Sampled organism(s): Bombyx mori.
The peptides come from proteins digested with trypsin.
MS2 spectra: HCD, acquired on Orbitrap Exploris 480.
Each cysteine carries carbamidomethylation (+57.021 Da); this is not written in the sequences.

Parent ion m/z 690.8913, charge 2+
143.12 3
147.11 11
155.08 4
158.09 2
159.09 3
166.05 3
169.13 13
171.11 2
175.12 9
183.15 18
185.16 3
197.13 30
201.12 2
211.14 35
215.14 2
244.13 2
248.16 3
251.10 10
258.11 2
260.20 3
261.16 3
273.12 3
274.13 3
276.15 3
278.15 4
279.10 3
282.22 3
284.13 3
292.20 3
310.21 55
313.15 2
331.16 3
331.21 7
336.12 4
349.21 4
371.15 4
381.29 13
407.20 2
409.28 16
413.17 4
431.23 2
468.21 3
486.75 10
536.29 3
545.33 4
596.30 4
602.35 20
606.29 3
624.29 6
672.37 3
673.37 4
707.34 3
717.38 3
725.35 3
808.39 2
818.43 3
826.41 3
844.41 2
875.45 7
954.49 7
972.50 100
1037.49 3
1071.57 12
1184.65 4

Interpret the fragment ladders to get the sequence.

Charge 2+ and m/z 690.8913 put the neutral mass of the precursor at 1379.768 Da.

Take water plus a proton (19.018) as the start and read the y series from the C-terminus:
y1 147.11: +128.09 = K
y2 248.16: +101.05 = T
y3 349.21: +101.05 = T
y5 545.33: +196.12 = possibly P + V
y6 602.35: +57.02 = G
y7 717.38: +115.03 = D
y8 818.43: +101.05 = T
y9 875.45: +57.02 = G
y10 972.50: +97.05 = P
y11 1071.57: +99.07 = V
y12 1184.65: +113.08 = L/I
Going from the last y ion to the whole peptide (MH+): 196.13 = possibly P + V

b series read N-terminus first; origin at a proton (1.007):
b2 197.13: +196.12 = possibly P + V
b3 310.21: +113.08 = L/I
b4 409.28: +99.07 = V

These steps get as far as [gap 196.12]LVPGTDG[gap 196.12]TTK, leaving the gaps open. L is written for L/I.

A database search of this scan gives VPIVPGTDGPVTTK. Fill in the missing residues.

Gap 196.12 -> VP (196.121)
Gap 196.12 -> PV (196.121)
Whole peptide: calculated 1379.766 Da, measured 1379.768.

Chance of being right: 0.99
Annotated peaks: 147.11 = y(1); 155.08 = internal-PG; 169.13 = a(2); 183.15 = internal-PI-CO; 197.13 = b(2); 201.12 = internal-VT; 211.14 = internal-PI; 248.16 = y(2); 282.22 = a(3); 292.20 = b(3)-H2O; 310.21 = b(3); 349.21 = y(3); 381.29 = a(4); 409.28 = b(4); 486.75 = y(10)++; 536.29 = y(11)++; 545.33 = y(5); 602.35 = y(6); 717.38 = y(7); 818.43 = y(8); 875.45 = y(9); 954.49 = y(10)-H2O; 972.50 = y(10); 1071.57 = y(11); 1184.65 = y(12)